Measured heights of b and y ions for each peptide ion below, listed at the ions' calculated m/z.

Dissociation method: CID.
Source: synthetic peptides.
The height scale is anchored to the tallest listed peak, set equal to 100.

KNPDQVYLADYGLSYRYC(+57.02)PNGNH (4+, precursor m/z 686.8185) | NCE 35
• 228.116   5 b(4)(2+)
• 243.145   10 b(2)
• 270.120   8 y(2)
• 292.145   3 b(5)(2+)
• 327.141   8 y(3)
• 340.198   3 b(3)
• 341.680   10 b(6)(2+)
• 349.637   5 y(6)(2+)
• 394.170   5 y(9)(3+)
• 423.211   17 b(7)(2+)
• 431.169   7 y(7)(2+)
• 441.184   10 y(4)
• 455.225   10 b(4)
• 460.875   7 y(11)(3+)
• 479.753   22 b(8)(2+)
• 509.220   15 y(8)(2+)
• 515.272   27 b(9)(2+)
• 534.237   22 y(13)(3+)
• 538.237   32 y(5)
• 572.579   15 y(14)(3+)
• 572.785   47 b(10)(2+)
• 583.283   27 b(5)
• 590.751   66 y(9)(2+)
• 596.258   37 y(15)(3+)
• 628.648   46 b(16)(3+)
• 634.267   78 y(10)(2+)
• 654.317   88 b(11)(2+)
• 690.809   3 y(11)(2+)
• 698.267   10 y(6)
• 719.320   98 y(12)(2+)
• 721.330   14 y(18)(3+)
• 736.346   25 b(18)(3+)
• 739.370   27 b(13)(2+)
• 764.016   20 y(19)(3+)
• 782.886   36 b(14)(2+)
• 800.852   39 y(13)(2+)
• 802.359   31 y(20)(3+)
• 806.711   8 b(20)(3+)
• 825.718   19 b(21)(3+)
• 834.710   27 y(21)(3+)
• 845.415   25 b(7)
• 858.365   100 y(14)(2+)
• 861.331   22 y(7)
• 863.732   24 b(22)(3+)
• 864.417   32 b(15)(2+)
• 872.724   32 y(22)(3+)
• 893.884   58 y(15)(2+)
• 942.468   36 b(16)(2+)
• 950.426   41 y(16)(2+)
• 958.499   31 b(8)
• 1017.432   7 y(8)
• 1024.000   8 b(17)(2+)
• 1029.536   10 b(9)
• 1031.957   17 y(17)(2+)
• 1081.492   7 y(18)(2+)
• 1104.015   8 b(18)(2+)
• 1144.563   12 b(10)
• 1145.521   8 y(19)(2+)
• 1152.541   3 b(19)(2+)
• 1180.495   2 y(9)
• 1203.034   2 y(20)(2+)
• 1209.563   2 b(20)(2+)
• 1238.073   3 b(21)(2+)
• 1295.095   2 b(22)(2+)

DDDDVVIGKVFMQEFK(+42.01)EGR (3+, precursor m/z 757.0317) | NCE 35
• 231.061   1 b(2)
• 232.140   3 y(2)
• 339.682   2 y(5)(2+)
• 346.088   4 b(3)
• 361.183   8 y(3)
• 404.203   1 y(6)(2+)
• 461.115   13 b(4)
• 468.233   4 y(7)(2+)
• 479.230   2 b(9)(2+)
• 528.764   2 b(10)(2+)
• 531.289   24 y(4)
• 533.753   6 y(8)(2+)
• 560.183   26 b(5)
• 602.298   6 b(11)(2+)
• 607.287   14 y(9)(2+)
• 656.821   5 y(10)(2+)
• 659.252   24 b(6)
• 667.818   8 b(12)(2+)
• 678.357   34 y(5)
• 720.869   10 y(11)(2+)
• 731.848   26 b(13)(2+)
• 749.380   74 y(12)(2+)
• 772.336   14 b(7)
• 796.369   23 b(14)(2+)
• 805.922   55 y(13)(2+)
• 807.400   18 y(6)
• 829.357   4 b(8)
• 855.456   100 y(14)(2+)
• 869.903   11 b(15)(2+)
• 904.990   11 y(15)(2+)
• 935.458   17 y(7)
• 954.956   19 b(16)(2+)
• 957.452   4 b(9)
• 962.503   7 y(16)(2+)
• 1019.477   32 b(17)(2+)
• 1047.988   5 b(18)(2+)
• 1056.521   7 b(10)
• 1066.499   13 y(8)
• 1203.589   6 b(11)
• 1213.567   3 y(9)
• 1334.630   5 b(12)
• 1462.688   2 b(13)

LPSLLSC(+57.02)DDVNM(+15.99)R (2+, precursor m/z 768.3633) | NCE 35
• 298.176   9 b(3)
• 322.154   2 y(2)
• 383.163   10 y(6)(2+)
• 411.260   18 b(4)
• 436.197   10 y(3)
• 463.179   2 y(7)(2+)
• 506.695   8 y(8)(2+)
• 524.344   15 b(5)
• 535.266   16 y(4)
• 563.237   4 y(9)(2+)
• 611.376   5 b(6)
• 619.779   2 y(10)(2+)
• 650.293   19 y(5)
• 663.295   3 y(11)(2+)
• 711.821   50 y(12)(2+)
• 886.434   13 b(8)
• 925.350   27 y(7)
• 1001.461   14 b(9)
• 1012.382   100 y(8)
• 1100.529   6 b(10)
• 1125.466   35 y(9)
• 1214.572   2 b(11)
• 1238.550   8 y(10)
• 1325.582   11 y(11)
• 1361.608   1 b(12)

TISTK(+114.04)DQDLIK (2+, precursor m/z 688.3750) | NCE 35
• 215.139   3 b(2)
• 260.197   3 y(2)
• 302.171   2 b(3)
• 373.281   5 y(3)
• 487.269   9 y(7)(2+)
• 488.308   5 y(4)
• 502.238   1 b(8)(2+)
• 537.793   14 y(8)(2+)
• 558.780   2 b(9)(2+)
• 581.309   100 y(9)(2+)
• 615.322   1 b(10)(2+)
• 616.366   7 y(5)
• 637.851   4 y(10)(2+)
• 645.357   5 b(5)
• 731.393   15 y(6)
• 760.384   4 b(6)
• 888.442   2 b(7)
• 973.531   8 y(7)
• 1003.469   4 b(8)
• 1074.579   6 y(8)
• 1116.553   6 b(9)
• 1161.611   26 y(9)
• 1229.637   12 b(10)

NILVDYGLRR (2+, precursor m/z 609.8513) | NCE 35
• 175.119   4 y(1)
• 228.134   15 b(2)
• 332.698   61 y(5)(2+)
• 341.218   29 b(3)
• 390.212   2 y(6)(2+)
• 440.287   8 b(4)
• 444.304   1 y(3)
• 496.288   9 y(8)(2+)
• 501.326   3 y(4)
• 552.830   7 y(9)(2+)
• 555.314   19 b(5)
• 664.389   100 y(5)
• 718.377   1 b(6)
• 779.416   6 y(6)
• 878.484   4 y(7)
• 991.568   5 y(8)
• 1044.584   19 b(9)